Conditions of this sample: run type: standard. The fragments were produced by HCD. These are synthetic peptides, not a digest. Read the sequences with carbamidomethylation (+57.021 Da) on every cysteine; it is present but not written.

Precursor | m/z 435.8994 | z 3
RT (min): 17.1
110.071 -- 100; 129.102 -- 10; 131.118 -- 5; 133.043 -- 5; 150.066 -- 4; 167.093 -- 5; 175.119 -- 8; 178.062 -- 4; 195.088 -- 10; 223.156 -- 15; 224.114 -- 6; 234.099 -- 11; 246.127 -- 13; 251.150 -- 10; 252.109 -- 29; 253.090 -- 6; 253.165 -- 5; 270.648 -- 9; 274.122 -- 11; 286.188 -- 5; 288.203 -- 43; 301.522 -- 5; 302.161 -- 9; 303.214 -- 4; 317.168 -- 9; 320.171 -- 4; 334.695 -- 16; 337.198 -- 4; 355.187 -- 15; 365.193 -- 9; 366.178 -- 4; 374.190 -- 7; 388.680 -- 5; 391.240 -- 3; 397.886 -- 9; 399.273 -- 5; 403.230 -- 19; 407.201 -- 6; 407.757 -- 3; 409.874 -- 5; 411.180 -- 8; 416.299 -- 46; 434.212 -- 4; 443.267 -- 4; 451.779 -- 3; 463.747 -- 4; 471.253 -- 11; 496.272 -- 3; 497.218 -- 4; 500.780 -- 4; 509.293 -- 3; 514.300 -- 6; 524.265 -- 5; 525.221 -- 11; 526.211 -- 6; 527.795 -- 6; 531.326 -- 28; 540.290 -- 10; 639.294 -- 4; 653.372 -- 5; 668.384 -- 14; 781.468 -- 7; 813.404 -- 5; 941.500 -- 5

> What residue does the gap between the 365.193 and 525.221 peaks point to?
Observed difference: 160.028. Matching residue: cysteine (C) with carbamidomethylation. Residue mass: 160.031.

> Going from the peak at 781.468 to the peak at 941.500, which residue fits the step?
Observed difference: 160.032. Matching residue: cysteine (C) with carbamidomethylation. Residue mass: 160.031.

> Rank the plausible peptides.
GGHICLHDIRK, 0.99

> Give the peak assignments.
[(110.071, "Imm-H"), (129.102, "y1-H2O"), (133.043, "Imm-C(cam)"), (167.093, "GH-CO internal"), (195.088, "GH internal"), (223.156, "HI-CO internal"), (224.114, "a3"), (234.099, "b3-H2O"), (246.127, "IC-CO internal"), (251.150, "HI internal"), (252.109, "b3"), (274.122, "IC internal"), (286.188, "y2-NH3"), (303.214, "y2"), (334.695, "y5 2+"), (337.198, "a4"), (365.193, "b4"), (366.178, "LHD internal"), (391.240, "y6 2+"), (397.886, "y9 3+"), (399.273, "y3-NH3"), (411.180, "HIC internal"), (416.299, "y3"), (471.253, "y7 2+"), (514.300, "y4-NH3"), (524.265, "HICL internal"), (525.221, "b5"), (526.211, "CLHD internal"), (527.795, "y8 2+"), (531.326, "y4"), (668.384, "y5"), (781.468, "y6"), (941.500, "y7")]